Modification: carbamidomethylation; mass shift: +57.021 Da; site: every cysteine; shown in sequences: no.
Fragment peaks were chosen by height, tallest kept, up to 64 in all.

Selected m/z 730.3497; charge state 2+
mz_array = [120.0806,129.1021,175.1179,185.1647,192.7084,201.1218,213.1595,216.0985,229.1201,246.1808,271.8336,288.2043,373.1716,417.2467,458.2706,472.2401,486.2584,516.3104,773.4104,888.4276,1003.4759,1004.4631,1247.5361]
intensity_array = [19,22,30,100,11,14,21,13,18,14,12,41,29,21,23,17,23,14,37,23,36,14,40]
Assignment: VLDEDDQEVELR
ID confidence: 0.99
Chemical formula: C60H98N16O26; Theoretical neutral mass: 1458.6838 Da; Precursor error: +0.7 ppm; Cleavages seen: 8 of 11; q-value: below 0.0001; From protein: DNA-directed RNA polymerase subunit beta (rpoB, Q04IK6); Protein positions: 1140-1151; Stretches of unproven order: V1-L2, D3-E4, Q7-E8
Labelled peaks: y1 175.12, y2 288.20, y3 417.25, y4 516.31, y6 773.41, y7 888.43, y8 1003.48, y10 1247.54, b2 213.16, a2 185.16, LD-CO internal 201.12, LD internal 229.12

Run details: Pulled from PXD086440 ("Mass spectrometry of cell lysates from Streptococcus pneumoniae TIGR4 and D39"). Organisms in this study: Streptococcus pneumoniae TIGR4 and Streptococcus pneumoniae D39. Proteolytic enzyme: trypsin. Instrument for these spectra: Q Exactive HF.